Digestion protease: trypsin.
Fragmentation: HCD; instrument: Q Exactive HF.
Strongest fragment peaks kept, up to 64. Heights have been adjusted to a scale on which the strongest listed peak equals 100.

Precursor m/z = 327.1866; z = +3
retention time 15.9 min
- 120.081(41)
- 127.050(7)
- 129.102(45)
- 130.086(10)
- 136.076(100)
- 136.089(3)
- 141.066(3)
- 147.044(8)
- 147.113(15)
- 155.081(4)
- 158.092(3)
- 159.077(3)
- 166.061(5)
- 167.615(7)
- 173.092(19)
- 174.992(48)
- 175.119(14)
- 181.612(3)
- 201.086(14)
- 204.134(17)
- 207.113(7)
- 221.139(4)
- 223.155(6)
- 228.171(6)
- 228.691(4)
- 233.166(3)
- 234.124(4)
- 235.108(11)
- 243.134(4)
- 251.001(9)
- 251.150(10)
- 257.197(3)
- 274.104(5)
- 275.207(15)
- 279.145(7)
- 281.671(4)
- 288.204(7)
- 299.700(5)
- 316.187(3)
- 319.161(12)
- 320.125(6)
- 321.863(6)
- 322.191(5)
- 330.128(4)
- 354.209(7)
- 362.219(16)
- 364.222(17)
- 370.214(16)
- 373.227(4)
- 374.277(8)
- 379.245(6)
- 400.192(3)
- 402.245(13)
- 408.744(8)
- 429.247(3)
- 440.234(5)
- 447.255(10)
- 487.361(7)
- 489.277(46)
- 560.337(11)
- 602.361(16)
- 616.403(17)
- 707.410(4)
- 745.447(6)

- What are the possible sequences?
  YAEELVKK
Reliability: 99%
Other candidates: none

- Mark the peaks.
  129.102 y1-H2O, 130.086 y1-NH3, 136.076 imm. Y, 147.113 y1, 207.113 a2, 235.108 b2, 257.197 y2-H2O, 275.207 y2, 299.700 y5-H2O++, 330.128 internal AEE, 364.222 y6-H2O++, 373.227 y6++, 374.277 y3, 408.744 y7++, 487.361 y4, 616.403 y5, 745.447 y6

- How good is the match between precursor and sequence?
  The m/z calculates to 327.1868, so the error is -0.6 ppm.

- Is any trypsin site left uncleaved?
  Missed after K7; count 1.